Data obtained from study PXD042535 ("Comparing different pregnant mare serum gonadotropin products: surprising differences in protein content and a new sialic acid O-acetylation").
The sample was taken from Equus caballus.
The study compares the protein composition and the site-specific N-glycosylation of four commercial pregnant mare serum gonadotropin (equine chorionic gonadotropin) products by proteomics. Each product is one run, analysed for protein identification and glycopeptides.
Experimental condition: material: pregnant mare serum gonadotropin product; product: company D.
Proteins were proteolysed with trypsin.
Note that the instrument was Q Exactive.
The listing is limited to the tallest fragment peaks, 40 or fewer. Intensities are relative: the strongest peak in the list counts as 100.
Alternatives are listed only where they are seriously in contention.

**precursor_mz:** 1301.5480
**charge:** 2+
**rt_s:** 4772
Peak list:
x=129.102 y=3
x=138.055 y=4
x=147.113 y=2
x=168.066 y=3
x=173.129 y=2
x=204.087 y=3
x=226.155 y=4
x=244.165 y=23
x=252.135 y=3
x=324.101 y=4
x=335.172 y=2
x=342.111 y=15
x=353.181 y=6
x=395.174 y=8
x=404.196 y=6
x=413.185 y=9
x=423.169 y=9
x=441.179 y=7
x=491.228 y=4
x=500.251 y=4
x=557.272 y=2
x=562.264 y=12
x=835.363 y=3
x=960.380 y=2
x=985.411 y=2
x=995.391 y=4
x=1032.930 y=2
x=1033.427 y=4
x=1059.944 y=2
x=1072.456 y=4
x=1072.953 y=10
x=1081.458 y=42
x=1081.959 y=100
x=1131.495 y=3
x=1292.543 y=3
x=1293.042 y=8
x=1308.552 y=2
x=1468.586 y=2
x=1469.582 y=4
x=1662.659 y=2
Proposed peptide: C(pyrocam)PTVPPGTFGHC(cam)AELC(cam)TGDASC(cam)PK, favoured, 70%
Observed mass: 2601.081 Da
Peak identities: 147.113 = y(1); 244.165 = y(2); 404.196 = y(3); 491.228 = y(4); 562.264 = y(5); 835.363 = y(8); 995.391 = y(9); 1308.552 = y(12); 1468.586 = y(13); 1662.659 = y(15); 1032.930 = y(19)++; 1081.458 = y(20)++; 342.111 = b(3); 441.179 = b(4); 129.102 = y(1)-H2O; 226.155 = y(2)-H2O; 1072.456 = y(20)-H2O++; 1072.953 = y(20)-NH3++; 324.101 = b(3)-H2O; 423.169 = b(4)-H2O; 413.185 = a(4); 1292.543 = precursor-H2O++; 252.135 = int(PPG); 353.181 = int(PPGT); 500.251 = int(PPGTF); 557.272 = int(PPGTFG); 1033.427 = y(19)++ M+1; 1081.959 = y(20)++ M+1; 1469.582 = y(13) M+1